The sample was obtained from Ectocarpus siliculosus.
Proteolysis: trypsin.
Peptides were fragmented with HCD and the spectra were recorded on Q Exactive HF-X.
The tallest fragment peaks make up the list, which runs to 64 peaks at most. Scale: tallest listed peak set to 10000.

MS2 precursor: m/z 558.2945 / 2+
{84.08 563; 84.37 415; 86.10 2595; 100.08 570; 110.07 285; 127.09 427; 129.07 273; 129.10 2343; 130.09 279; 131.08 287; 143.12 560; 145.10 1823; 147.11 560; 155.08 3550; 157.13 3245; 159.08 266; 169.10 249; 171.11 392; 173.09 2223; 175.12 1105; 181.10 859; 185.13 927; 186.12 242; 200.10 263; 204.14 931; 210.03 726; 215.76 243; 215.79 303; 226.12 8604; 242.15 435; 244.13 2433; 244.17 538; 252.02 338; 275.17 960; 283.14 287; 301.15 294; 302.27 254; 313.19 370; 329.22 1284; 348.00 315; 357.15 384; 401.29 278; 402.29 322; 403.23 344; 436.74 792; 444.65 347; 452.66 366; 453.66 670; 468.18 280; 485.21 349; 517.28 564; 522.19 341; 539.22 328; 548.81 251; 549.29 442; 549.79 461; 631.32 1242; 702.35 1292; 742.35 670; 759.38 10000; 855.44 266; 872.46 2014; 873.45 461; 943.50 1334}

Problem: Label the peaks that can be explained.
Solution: 759.38 [y8] | 226.12 [b3-H2O] | 155.08 [b2-H2O] | 157.13 [int(AI-CO)] | 86.10 [imm L/I] | 244.13 [b3] | 129.10 [y1-H2O] | 173.09 [b2] | 872.46 [y9] | 145.10 [a2] | 943.50 [y10] | 702.35 [y7] | 631.32 [y6] | 275.17 [y3] | 204.14 [y2] | 185.13 [int(AI)] | 436.74 [y9 2+] | 742.35 [y8-NH3] | 517.28 [y5] | 84.08 [imm K-NH3] | 147.11 [y1] | 143.12 [int(IG-CO)] | 549.79 [parent-NH3 2+] | 549.29 [parent-H2O 2+] | 242.15 [int(AIG)] | 171.11 [int(IG)] | 357.15 [int(NNQ)] | 313.19 [int(AIGA)] | 403.23 [y4] | 130.09 [y1-NH3] | 129.07 [int(GA)] | 855.44 [y9-NH3] | 200.10 [int(QA)] | 186.12 [y2-H2O]

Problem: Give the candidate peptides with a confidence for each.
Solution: ATAIGANNQAGK
Estimated confidence: firm

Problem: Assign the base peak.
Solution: At m/z 759.38 the ion is y8, which denotes the last 8 residues (GANNQAGK), charge 1+.

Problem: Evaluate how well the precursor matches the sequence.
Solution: m/z calculated: 558.2938. Resulting error: +1.2 ppm.

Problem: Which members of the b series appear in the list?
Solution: b2 and b3.